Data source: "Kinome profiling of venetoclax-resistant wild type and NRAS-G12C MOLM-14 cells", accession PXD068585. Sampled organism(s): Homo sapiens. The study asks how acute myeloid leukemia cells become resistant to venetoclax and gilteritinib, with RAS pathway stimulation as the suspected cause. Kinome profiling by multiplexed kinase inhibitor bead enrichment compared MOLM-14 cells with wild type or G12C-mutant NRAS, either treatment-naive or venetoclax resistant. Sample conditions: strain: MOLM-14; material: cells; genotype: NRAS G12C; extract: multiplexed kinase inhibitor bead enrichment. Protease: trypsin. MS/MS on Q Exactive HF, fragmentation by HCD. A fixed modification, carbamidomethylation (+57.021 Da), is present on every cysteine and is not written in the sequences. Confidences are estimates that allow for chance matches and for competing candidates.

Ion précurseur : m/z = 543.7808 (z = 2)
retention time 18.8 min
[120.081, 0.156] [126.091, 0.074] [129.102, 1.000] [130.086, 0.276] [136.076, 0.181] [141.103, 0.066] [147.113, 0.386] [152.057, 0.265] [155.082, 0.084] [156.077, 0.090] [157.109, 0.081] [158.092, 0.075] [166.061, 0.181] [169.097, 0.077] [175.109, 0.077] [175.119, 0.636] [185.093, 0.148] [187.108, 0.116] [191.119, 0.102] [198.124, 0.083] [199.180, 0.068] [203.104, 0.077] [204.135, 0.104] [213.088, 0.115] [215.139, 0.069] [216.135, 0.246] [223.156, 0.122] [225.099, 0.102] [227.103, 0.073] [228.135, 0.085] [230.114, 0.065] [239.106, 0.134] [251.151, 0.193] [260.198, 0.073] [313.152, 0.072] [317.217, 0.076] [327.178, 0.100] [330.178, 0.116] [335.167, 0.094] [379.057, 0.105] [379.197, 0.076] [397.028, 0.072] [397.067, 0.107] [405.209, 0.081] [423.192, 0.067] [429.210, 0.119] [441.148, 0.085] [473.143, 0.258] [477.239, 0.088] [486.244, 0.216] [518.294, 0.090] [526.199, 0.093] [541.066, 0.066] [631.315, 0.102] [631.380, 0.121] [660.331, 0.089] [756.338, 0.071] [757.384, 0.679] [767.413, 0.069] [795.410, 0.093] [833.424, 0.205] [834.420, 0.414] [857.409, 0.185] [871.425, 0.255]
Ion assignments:
| m/z | ion |
|---|---|
| 757.38 | y7 |
| 175.12 | y1 |
| 871.43 | y8 |
| 216.14 | b2 |
| 330.18 | b3 |
| 660.33 | y6 |
| 198.12 | b2-18 |
| 157.11 | y1-18 |
| 379.20 | y7(2+) |
| 158.09 | y1-17 |
| 313.15 | b3-17 |
Assignment: SKNPGEALDR (very likely)
Mods: none
Molecular formula: C44H75N15O17
Calculated mass: 1085.5465 Da
Precursor error: +0.5 ppm
Cleavages seen: 4 of 9
Precursor neutral mass: 1085.547 Da
Order not fixed by the main ion series: S1-K2, G5-D9